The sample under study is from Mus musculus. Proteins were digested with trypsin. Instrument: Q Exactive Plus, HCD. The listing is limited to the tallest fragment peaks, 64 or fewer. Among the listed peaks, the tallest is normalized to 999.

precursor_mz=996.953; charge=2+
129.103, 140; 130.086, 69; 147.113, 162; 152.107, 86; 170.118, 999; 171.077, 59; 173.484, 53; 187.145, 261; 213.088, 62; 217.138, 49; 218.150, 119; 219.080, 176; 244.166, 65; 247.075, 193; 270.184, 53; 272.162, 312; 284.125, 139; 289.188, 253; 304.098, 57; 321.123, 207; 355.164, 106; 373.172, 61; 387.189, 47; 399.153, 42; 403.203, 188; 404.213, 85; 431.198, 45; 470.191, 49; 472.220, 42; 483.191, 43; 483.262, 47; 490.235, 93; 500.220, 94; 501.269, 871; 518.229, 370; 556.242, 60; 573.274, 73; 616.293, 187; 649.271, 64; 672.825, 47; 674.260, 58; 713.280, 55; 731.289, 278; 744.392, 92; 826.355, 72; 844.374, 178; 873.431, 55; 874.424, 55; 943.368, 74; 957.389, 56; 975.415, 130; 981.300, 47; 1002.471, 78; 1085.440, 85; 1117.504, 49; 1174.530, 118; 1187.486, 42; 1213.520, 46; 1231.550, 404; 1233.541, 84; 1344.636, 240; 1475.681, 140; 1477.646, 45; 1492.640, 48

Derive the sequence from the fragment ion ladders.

The precursor, m/z 996.953 with charge state 2+, has neutral mass 1991.891 Da.

We read the y series from the C-terminus, starting from water plus a proton (19.018):
y1 147.113: +128.095 = K
y2 218.150: +71.037 = A
y3 289.188: +71.038 = A
y4 404.213: +115.025 = D
y5 501.269: +97.056 = P
y6 616.293: +115.024 = D
y7 744.392: +128.099 = K
y8 873.431: +129.039 = E
y9 1002.471: +129.040 = E
y10 1117.504: +115.033 = D
y11 1174.530: +57.026 = G
y12 1231.550: +57.020 = G
y13 1344.636: +113.086 = L/I
y14 1475.681: +131.045 = M
Beyond the last y ion, up to the whole peptide (MH+): 517.22 = a stretch that the mass alone does not identify

b ions, from the N-terminus, starting at a proton (1.007):
b2 247.075: +246.068 = a gap that may be D + M (this step gives no order)
b3 304.098: +57.023 = G
b 518.229: +214.131 = a gap that may be L/I + T (this step gives no order)
b 649.271: +131.042 = M
b 1492.640: +843.369 = a stretch that the mass alone does not identify

That gives <gap 246.068>G<gap 214.131>MLGGDEEKDPDAAK; these steps do not settle the rest. Mass does not tell L from I, so L stands for either.

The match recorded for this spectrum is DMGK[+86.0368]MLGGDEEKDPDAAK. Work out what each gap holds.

246.068: DM, 246.067 by calculation
214.131: K[+86.0368], 214.132 by calculation
Total: 1991.882 Da calculated, 1991.891 Da from the precursor.

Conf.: 0.90
Annotated peaks:
y1: 147.113
y2: 218.150
y3: 289.188
y4: 404.213
y5: 501.269
y6: 616.293
y7: 744.392
y8: 873.431
y9: 1002.471
y10: 1117.504
y11: 1174.530
y12: 1231.550
y13: 1344.636
y13++: 672.825
y14: 1475.681
b2: 247.075
b3: 304.098
b4: 518.229
b5: 649.271
b13: 1492.640
y1-H2O: 129.103
y1-NH3: 130.086
y3-NH3: 272.162
y4-NH3: 387.189
y5-H2O: 483.262
y12-H2O: 1213.520
b4-H2O: 500.220
a2: 219.080
a4: 490.235
int DP: 213.088
int PDA: 284.125
int PDAA: 355.164
int EKD: 373.172
int DPDA: 399.153
int MGK[+86.0368]: 403.203